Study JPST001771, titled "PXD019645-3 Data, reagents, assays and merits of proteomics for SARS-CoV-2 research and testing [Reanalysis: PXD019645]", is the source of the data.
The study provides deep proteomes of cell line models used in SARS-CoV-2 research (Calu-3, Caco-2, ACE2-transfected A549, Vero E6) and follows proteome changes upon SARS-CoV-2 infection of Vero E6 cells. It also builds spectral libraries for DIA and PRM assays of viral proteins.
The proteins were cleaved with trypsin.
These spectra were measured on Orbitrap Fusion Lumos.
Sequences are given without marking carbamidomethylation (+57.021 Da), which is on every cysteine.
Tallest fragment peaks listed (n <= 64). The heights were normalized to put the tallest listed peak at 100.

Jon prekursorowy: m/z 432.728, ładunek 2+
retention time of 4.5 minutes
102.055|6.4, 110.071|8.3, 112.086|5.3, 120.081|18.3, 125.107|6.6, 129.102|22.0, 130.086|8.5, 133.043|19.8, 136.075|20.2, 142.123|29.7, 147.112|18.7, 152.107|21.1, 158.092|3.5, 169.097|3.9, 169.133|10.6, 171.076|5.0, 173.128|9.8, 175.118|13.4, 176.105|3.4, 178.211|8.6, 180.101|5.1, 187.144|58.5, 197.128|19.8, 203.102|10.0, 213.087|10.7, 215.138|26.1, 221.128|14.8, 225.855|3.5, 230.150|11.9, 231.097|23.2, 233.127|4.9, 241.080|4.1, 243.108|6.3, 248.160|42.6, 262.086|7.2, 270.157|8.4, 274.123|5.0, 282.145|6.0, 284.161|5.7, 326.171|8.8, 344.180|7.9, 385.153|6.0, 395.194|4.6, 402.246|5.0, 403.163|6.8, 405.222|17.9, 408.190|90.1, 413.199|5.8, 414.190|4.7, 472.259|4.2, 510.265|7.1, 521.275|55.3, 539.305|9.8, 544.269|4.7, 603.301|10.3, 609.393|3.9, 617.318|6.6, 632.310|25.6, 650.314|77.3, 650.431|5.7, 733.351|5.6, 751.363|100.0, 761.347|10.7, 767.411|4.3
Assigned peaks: y1 (147.112), y2 (248.160), y3 (408.190), y4 (521.275), y5 (650.314), y6 (751.363), b2 (215.138), b3 (344.180), y1-H2O (129.102), y1-NH3 (130.086), y2-H2O (230.150), y5-H2O (632.310), y6-H2O (733.351), b2-H2O (197.128), b3-H2O (326.171), a2 (187.144), int(TE-CO) (203.102), int(TE-H2O) (213.087), int(TE) (231.097), int(CT) (262.086), int(IC) (274.123), int(EIC-H2O) (385.153), int(EIC) (403.163), imm(E) (102.055), imm(C(cam)) (133.043)
Rank 1: LTEICTK (near certain)
Calculated monoisotopic mass: 863.4423 Da
Intensity explained: 67%
Bond coverage: 6 of 6
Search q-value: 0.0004
Observed mass: 863.441 Da
Residues the ladder does not order: none